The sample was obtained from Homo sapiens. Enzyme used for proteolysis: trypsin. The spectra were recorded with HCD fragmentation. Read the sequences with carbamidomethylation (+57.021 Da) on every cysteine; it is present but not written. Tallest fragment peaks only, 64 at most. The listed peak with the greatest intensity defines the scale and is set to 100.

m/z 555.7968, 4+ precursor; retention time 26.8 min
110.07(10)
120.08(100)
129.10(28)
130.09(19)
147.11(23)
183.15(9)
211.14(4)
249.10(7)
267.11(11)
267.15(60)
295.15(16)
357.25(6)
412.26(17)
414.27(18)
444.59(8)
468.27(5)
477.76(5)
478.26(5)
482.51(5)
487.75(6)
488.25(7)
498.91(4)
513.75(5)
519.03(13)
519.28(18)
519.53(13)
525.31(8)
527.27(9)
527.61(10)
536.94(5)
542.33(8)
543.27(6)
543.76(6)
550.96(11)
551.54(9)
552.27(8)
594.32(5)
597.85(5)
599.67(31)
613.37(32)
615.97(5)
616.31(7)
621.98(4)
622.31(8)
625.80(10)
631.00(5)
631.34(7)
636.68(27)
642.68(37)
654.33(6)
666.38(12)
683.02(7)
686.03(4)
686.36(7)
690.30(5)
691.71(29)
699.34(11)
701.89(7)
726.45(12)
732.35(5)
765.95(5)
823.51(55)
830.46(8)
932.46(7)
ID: FFEHEKAHENKPLAQGPLK
Conf.: very high
Modified residues: none
Formula: C102H154N28O28
Monoisotopic mass: 2219.1487 Da
Precursor error: +4.2 ppm
Observed mass: 2219.158 Da
Order taken from the database: E9-K11
Peak annotations: H immonium at 110.07; F immonium at 120.08; y1-H2O at 129.10; y1-NH3 at 130.09; y1 at 147.11; internal PL-CO at 183.15; internal PL at 211.14; internal EH-H2O at 249.10; internal EH at 267.11; a2 at 267.15; b2 at 295.15; y3 at 357.25; y8^2 at 412.26; y4 at 414.27; y12^3 at 444.59; y13^3 at 468.27; b12^3 at 498.91; b8^2 at 513.75; y18^4 at 519.03; y18^4 M+1 at 519.28; y18^4 M+2 at 519.53; y5-NH3 at 525.31; y5 at 542.33; p-NH3^4 at 551.54; y11^2 at 597.85; y16^3 at 599.67; y6 at 613.37; b16^3 at 621.98; b16^3 M+1 at 622.31; y17^3 at 642.68; b17^3 at 654.33; y12^2 at 666.38; b5 at 690.30; y18^3 at 691.71; b11^2 at 699.34; y13^2 at 701.89; y7 at 726.45; y14^2 at 765.95; y8 at 823.51; y15^2 at 830.46; b16^2 at 932.46